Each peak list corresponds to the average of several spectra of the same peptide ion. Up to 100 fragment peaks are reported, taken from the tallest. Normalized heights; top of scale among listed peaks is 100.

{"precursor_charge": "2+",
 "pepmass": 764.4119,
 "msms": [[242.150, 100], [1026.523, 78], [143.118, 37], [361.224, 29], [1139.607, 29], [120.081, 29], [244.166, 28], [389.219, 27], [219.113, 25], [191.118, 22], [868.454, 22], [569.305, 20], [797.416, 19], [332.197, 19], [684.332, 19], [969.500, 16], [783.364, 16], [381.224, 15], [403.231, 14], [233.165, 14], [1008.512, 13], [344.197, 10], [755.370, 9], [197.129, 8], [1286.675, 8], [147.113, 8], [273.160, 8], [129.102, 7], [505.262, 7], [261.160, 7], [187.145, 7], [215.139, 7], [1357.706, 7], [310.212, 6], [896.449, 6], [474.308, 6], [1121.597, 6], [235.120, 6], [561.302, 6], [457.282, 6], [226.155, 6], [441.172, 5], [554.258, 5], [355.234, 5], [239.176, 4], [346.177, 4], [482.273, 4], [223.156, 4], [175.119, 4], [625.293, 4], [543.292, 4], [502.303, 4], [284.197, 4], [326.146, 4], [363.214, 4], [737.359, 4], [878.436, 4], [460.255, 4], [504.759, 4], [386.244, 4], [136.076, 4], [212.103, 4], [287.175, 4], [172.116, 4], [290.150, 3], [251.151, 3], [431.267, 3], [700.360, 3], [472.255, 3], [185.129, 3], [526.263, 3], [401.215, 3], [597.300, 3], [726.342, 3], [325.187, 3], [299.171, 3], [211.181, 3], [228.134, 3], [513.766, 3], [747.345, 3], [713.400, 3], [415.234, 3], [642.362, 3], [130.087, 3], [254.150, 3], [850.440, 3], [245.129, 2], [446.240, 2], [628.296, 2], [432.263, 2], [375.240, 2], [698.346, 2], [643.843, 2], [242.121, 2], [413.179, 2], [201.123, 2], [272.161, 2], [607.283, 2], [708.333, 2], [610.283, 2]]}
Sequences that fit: {"AVAFLGTAIDSTHPK": "99%"}
Modified residues: none | Elemental formula: C69H110N18O21 | Theoretical neutral mass: 1526.8093 Da | Explained intensity: 74% | Residues the ladder does not order: A1-V2
Ions assigned:
120.081	immonium F
129.102	y1-H2O
130.087	y1-NH3
143.118	a2
147.113	y1
185.129	internal-AI
191.118	internal-AF-CO
219.113	internal-AF
226.155	y2-H2O
233.165	internal-FL-CO
235.120	internal-HP
242.150	b3
244.166	y2
254.150	internal-LGT-H2O
261.160	internal-FL
272.161	internal-LGT
326.146	internal-STH
332.197	internal-AFL
361.224	a4
363.214	y3-H2O
381.224	y3
389.219	b4
431.267	internal-VAFL
441.172	internal-DSTH
474.308	a5
482.273	y4
502.303	b5
504.759	y10-H2O++
513.766	y10++
561.302	y11-H2O++
569.305	y5
642.362	b7-H2O
643.843	y12++
684.332	y6
713.400	b8-H2O
797.416	y7
850.440	y8-H2O
868.454	y8
969.500	y9
1008.512	y10-H2O
1026.523	y10
1121.597	y11-H2O
1139.607	y11
1286.675	y12
1357.706	y13

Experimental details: The origin of the sample is Escherichia coli. MS/MS fragmentation: HCD.